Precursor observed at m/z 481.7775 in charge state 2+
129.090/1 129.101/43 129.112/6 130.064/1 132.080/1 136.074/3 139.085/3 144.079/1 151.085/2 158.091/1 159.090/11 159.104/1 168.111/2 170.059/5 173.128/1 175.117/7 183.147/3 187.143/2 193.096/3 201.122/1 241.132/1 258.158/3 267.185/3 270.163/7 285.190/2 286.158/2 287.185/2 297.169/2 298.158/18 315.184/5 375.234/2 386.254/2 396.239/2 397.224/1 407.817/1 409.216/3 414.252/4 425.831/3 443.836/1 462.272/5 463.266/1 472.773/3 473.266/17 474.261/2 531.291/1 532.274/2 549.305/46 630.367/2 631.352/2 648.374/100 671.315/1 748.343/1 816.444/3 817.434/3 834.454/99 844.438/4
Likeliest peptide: KWVSSSLR
Reliability: 99%
Modifications: none
Theoretical neutral mass: 961.5345 Da
Precursor mass error: +6.2 ppm
Backbone bonds with an ion: 6 of 7
Neutral mass: 961.540 Da
Stretches of unproven order: S6-L7
Annotation: 158.091 -> y1-NH3, 159.090 -> W immonium, 175.117 -> y1, 286.158 -> int WV, 287.185 -> a2, 297.169 -> b2-H2O, 298.158 -> b2-NH3, 315.184 -> b2, 375.234 -> y3, 386.254 -> a3, 396.239 -> b3-H2O, 397.224 -> b3-NH3, 409.216 -> y7-NH3++, 414.252 -> b3, 462.272 -> y4, 472.773 -> prec-H2O++, 473.266 -> prec-NH3++, 531.291 -> y5-H2O, 532.274 -> y5-NH3, 549.305 -> y5, 630.367 -> y6-H2O, 631.352 -> y6-NH3, 648.374 -> y6, 816.444 -> y7-H2O, 817.434 -> y7-NH3, 834.454 -> y7

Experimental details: This sample is of Homo sapiens origin. For these spectra the fragmentation method was HCD.